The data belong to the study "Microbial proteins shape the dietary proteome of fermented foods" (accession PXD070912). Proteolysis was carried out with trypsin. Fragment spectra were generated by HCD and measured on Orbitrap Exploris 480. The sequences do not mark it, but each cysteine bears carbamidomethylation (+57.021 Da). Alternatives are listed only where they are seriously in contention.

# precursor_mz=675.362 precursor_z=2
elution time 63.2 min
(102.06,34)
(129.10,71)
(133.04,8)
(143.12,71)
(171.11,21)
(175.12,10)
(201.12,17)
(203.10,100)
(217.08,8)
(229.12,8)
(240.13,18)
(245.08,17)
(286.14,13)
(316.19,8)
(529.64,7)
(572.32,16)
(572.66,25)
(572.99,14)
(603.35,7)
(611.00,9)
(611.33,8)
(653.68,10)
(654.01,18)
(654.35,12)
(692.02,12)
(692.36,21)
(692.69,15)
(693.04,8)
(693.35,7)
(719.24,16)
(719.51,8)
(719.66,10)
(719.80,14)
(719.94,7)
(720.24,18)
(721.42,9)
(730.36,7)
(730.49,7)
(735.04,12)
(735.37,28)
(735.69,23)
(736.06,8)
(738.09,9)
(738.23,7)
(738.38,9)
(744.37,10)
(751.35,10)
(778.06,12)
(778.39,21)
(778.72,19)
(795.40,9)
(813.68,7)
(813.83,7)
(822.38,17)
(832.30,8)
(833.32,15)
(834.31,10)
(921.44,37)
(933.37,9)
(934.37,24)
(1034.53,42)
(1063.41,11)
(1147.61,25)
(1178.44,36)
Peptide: AVDAQHEAVILPS [0.99]
Modifications: none
Calculated mass: 1348.6987 Da
Bond coverage: 6 of 12
Explained peaks:
y2: 203.10
y3: 316.19
b2: 171.11
b3: 286.14
b8: 822.38
b9: 921.44
b10: 1034.53
b11: 1147.61
a2: 143.12
immonium E: 102.06